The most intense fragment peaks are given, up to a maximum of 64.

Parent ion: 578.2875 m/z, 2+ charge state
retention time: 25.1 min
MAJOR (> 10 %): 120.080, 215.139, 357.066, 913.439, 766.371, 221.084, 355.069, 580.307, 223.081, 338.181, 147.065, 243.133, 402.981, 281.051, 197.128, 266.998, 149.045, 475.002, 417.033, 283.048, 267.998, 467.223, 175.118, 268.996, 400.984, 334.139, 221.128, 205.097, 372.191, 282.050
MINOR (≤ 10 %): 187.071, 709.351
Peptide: EIFGEIEYR [0.50] or EIFGELEYR [0.50]
The sequence fits with Ile and with Leu.
Neutral mass: 1154.560 Da
Explained peaks for the leading candidate:
m/z 120.08: imm(F)
m/z 215.14: a2
m/z 913.44: y7
m/z 766.37: y6
m/z 580.31: y4
m/z 338.18: y2
m/z 243.13: b2
m/z 467.22: y3
m/z 175.12: y1
m/z 334.14: internal-FGE
m/z 205.10: internal-FG
m/z 372.19: b3-H2O
m/z 187.07: internal-GE
m/z 709.35: y5

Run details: Experimental condition: material: biological traces on historical clothing; extract: SDS-PAGE single band, trypsin digest. enzyme=trypsin. Measured on Orbitrap Astral.